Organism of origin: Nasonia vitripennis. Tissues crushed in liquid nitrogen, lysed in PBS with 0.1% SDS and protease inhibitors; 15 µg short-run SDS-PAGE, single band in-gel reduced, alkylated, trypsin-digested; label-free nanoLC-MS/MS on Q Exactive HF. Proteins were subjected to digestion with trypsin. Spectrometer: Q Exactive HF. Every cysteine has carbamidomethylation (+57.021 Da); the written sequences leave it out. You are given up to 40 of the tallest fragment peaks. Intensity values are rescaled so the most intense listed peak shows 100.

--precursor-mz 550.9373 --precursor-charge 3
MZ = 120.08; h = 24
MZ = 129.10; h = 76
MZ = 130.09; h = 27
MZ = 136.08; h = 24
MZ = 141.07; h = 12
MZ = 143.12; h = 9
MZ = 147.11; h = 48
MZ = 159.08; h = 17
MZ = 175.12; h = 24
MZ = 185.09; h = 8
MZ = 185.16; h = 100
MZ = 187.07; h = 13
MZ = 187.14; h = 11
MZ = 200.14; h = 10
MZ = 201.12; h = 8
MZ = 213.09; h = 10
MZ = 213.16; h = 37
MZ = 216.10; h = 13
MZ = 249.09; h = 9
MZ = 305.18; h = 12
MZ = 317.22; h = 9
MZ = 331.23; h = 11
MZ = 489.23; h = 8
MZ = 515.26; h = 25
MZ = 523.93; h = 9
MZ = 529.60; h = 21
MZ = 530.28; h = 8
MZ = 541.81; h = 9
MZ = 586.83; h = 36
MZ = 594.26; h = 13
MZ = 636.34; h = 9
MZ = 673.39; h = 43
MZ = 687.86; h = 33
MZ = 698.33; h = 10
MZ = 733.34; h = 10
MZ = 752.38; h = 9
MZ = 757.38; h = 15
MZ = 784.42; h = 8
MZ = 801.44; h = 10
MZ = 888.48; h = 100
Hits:
1) M[+15.9949]ESDIRKEVDDAVK, probability 90%
PTMs: oxidation on M1; Elemental formula: C67H115N19O27S; Bond coverage: 6 of 13; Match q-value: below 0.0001; Observed mass: 1649.790 Da; Order taken from the database: S3-D4, R6-D11, A12-V13
Annotated peaks: 129.10 [y1-H2O], 130.09 [y1-NH3], 147.11 [y1], 213.09 [b2-CH4SO], 249.09 [a2], 317.22 [y3], 529.60 [precursor-CH4SO³⁺], 530.28 [y9²⁺], 586.83 [y10²⁺], 687.86 [y12²⁺], 752.38 [y13²⁺], 757.38 [y7-H2O]
Further peaks fit a co-eluting peptide: LVSQGDAVAIK (2+), giving 213.16 [b2], 331.23 [y3], 673.39 [y7], 801.44 [y8], 888.48 [y9]